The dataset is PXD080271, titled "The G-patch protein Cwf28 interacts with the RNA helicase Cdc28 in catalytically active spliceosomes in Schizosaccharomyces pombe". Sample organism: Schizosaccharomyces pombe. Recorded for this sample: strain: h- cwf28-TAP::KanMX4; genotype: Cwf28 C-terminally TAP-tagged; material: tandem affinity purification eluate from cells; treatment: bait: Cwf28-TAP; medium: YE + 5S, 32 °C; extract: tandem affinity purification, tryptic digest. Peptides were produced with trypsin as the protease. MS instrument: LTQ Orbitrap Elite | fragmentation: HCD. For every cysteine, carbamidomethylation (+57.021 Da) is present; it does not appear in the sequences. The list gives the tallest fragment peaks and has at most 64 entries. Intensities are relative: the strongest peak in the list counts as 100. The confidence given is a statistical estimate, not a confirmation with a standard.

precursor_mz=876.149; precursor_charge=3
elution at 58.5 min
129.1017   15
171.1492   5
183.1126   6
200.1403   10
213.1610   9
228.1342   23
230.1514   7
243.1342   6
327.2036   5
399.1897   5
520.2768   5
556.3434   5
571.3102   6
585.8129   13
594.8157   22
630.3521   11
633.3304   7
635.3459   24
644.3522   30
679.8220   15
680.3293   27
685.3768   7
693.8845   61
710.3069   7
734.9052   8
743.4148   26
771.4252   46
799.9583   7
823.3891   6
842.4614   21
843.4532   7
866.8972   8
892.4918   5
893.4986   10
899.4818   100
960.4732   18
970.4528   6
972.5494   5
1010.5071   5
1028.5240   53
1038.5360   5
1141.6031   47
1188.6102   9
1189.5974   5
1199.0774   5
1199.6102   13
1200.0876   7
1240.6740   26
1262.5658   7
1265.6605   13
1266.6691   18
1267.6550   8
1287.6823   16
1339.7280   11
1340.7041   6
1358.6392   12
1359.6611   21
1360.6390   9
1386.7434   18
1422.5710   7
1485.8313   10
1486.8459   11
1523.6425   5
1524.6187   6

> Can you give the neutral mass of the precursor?
2625.425 Da, obtained as 3 × (m/z − 1.00728).

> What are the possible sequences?
LNVTKPVGYDTVVVIEGAPVVEEAK (secure, 99%)

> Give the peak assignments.
129.10 [y1-H2O]; 200.14 [a2]; 213.16 [int VI]; 228.13 [b2]; 230.15 [int TK]; 243.13 [int IE]; 327.20 [b3]; 556.34 [b5]; 571.31 [y11 2+]; 585.81 [b11-H2O 2+]; 594.82 [b11 2+]; 635.35 [b12-H2O 2+]; 644.35 [b12 2+]; 685.38 [b13-NH3 2+]; 693.88 [b13 2+]; 734.91 [b14-NH3 2+]; 743.41 [b14 2+]; 771.43 [y7]; 799.96 [b15 2+]; 842.46 [y8]; 899.48 [y9]; 972.55 [b9]; 1010.51 [y10-H2O]; 1028.52 [y10]; 1141.60 [y11]; 1188.61 [b11]; 1240.67 [y12]; 1287.68 [b12]; 1339.73 [y13]; 1386.74 [b13]; 1485.83 [b14]; 1486.85 [b14 13C]